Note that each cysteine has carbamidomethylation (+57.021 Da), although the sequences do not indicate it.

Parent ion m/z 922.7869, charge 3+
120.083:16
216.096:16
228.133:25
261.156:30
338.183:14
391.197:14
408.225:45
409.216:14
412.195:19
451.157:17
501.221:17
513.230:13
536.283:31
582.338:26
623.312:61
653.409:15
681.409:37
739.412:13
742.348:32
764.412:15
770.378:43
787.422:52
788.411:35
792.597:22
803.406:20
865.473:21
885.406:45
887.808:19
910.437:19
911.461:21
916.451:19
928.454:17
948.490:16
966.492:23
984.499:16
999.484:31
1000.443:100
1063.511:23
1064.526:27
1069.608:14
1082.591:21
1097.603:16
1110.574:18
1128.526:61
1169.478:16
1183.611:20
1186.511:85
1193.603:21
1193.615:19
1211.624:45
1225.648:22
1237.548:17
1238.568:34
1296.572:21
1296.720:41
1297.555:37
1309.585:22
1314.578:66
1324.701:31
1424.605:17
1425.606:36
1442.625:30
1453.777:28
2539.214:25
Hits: {"INPTRVPSGSTTLQQWDDFSQFNK": 0.99}
Modifications: none
Formula: C122H184N34O40
Precursor error: -0.7 ppm
Explained intensity: 58%
Bond coverage: 16 of 23
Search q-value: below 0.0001
From protein: Tektin (TEKT2, F1SV60)
Taxon: Sus scrofa
Residues the ladder does not order: I1-N2, P3-R5, P7-S8, G9-T11, N23-K24
Peak annotations:
m/z 261.16: y2 +NK
m/z 408.23: y3 +F
m/z 536.28: y4 +Q
m/z 623.31: y5 +S
m/z 770.38: y6 +F
m/z 885.41: y7 +D
m/z 1000.44: y8 +D
m/z 1186.51: y9 +W
m/z 1314.58: y10 +Q
m/z 1442.63: y11 +Q
m/z 2539.21: y22
m/z 228.13: b2 +IN
m/z 582.34: b5 +PTR
m/z 681.41: b6 +V
m/z 865.47: b8 +PS
m/z 1110.57: b11 +GST
m/z 1211.62: b12 +T
m/z 1324.70: b13 +L
m/z 391.20: y3-NH3
m/z 1169.48: y9-NH3
m/z 1296.57: y10-H2O
m/z 1297.56: y10-NH3
m/z 1424.61: y11-H2O
m/z 1425.61: y11-NH3
m/z 1193.62: b12-H2O
m/z 1063.51: b19-H2O²⁺
m/z 653.41: a6
m/z 1082.59: a11
m/z 1296.72: a13
m/z 216.10: internal-SQ
m/z 120.08: imm(F)

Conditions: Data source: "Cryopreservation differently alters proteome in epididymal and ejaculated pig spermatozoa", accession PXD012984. Sample: Sus scrofa domesticus. Experimental condition: material: spermatozoa. The peptides result from digestion with trypsin. Mass spectrometer used: TripleTOF 5600.